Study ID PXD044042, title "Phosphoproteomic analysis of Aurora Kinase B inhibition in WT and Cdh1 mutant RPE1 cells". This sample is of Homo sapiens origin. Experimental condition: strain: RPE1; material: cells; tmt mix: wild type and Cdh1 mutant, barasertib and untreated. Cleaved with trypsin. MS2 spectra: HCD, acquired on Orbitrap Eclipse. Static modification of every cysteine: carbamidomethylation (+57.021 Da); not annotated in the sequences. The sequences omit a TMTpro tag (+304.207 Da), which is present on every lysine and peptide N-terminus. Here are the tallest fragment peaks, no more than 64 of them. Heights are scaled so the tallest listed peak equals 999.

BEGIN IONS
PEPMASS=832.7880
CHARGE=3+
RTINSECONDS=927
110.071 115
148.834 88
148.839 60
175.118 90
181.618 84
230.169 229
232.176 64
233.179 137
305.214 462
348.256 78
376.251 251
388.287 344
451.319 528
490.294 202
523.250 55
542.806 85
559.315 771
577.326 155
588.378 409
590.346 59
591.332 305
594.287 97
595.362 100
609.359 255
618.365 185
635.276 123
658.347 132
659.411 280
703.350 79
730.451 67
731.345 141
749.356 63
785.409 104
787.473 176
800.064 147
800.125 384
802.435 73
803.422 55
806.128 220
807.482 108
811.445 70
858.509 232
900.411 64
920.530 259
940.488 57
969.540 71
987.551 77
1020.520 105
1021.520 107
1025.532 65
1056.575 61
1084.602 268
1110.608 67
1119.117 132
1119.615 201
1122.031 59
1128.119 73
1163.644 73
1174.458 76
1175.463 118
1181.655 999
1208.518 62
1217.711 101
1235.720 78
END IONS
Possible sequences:
* ANS(ph)PEKPPEAGAAHK: 0.99
Mods: phosphorylation on S3
Formula: C88[13C]21H178N23[15N]6O34P
Backbone bonds with an ion: 13 of 14
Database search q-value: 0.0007
Residues the ladder does not order: P4-E5
Peaks accounted for: Imm-H = 110.071, tag ion = 305.214, a1 = 348.256, b1 = 376.251, y1 = 451.319, b2 = 490.294, internal PPEAGA = 523.250, y8^2+ = 542.806, b3-98 = 559.315, y2 = 588.378, y9^2+ = 591.332, b6-98^2+ = 609.359, b6^2+ = 658.347, y3 = 659.411, y4 = 730.451, b5-98 = 785.409, y5 = 787.473, parent-98^3+ = 800.125, y10^2+ = 807.482, y6 = 858.509, y12^2+ = 920.530, y7-18 = 969.540, y7 = 987.551, y8 = 1084.602, y9-18 = 1163.644, y9 = 1181.655, b6-98 = 1217.711